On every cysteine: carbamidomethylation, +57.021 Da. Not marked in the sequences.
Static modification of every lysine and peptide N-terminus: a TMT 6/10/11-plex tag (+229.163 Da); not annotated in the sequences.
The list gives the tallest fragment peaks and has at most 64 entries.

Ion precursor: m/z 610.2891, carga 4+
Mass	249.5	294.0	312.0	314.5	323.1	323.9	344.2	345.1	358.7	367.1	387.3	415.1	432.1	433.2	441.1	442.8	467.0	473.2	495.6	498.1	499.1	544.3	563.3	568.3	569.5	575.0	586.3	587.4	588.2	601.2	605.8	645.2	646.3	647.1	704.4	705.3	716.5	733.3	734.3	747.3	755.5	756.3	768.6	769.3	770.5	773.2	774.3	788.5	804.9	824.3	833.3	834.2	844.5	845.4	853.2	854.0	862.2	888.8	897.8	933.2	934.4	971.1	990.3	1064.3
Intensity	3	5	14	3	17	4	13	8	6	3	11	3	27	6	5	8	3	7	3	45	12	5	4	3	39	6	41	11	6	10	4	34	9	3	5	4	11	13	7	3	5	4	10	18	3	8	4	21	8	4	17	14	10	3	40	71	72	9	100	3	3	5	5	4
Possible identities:
1) NANGFPYREEEEGAFGEHR 0.99
Mods: only the fixed ones; Formula: C103[13C]4H153N30[15N]O35; Calculated mass: 2437.1250 Da; Precursor error: +0.9 ppm; Share of listed intensity explained: 67%; Bond coverage: 13 of 18; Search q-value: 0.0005; Source protein: Microtubule-associated protein 2 (Map2, P20357); Stretches of unproven order: N3-G4, Y7-E10, H18-R19
Assigned peaks:
ion	m/z
y(2)	312.0
y(3)	441.1
y(4)	498.1
y(5)	645.2
y(5)^2+	323.1
y(6)^2+	358.7
y(7)	773.2
y(13)^2+	804.9
y(14)^3+	569.5
b(1)	344.2
b(2)	415.1
b(4)	586.3
b(5)	733.3
b(10)^2+	704.4
b(11)^2+	769.3
b(12)^2+	833.3
b(13)^2+	862.2
b(14)^2+	897.8
b(15)^2+	971.1
y(14)-H2O^2+	844.5
b(4)-H2O	568.3
y(7)^2+ or a(2)	387.3
y(14)^2+ or b(13)-H2O^2+	853.2
b(14)-NH3^2+ or b(14)-H2O^2+	888.8
y(4) iso1	499.1
b(4) iso1	587.4
y(5) iso1	646.3
b(5) iso1	734.3
y(7) iso1	774.3

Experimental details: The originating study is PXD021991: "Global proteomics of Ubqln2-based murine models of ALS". Species in the dataset: Homo sapiens and Mus musculus. Experimental condition: material: hippocampus; tmt channels: Ubqln2 knockout and wild type littermates mixed; method: TMT10-plex SPS-MS3, Orbitrap Fusion; fraction: 7. The protease here was trypsin. Method used for fragmentation: CID. The fragment scans are low resolution (about ±0.5 m/z).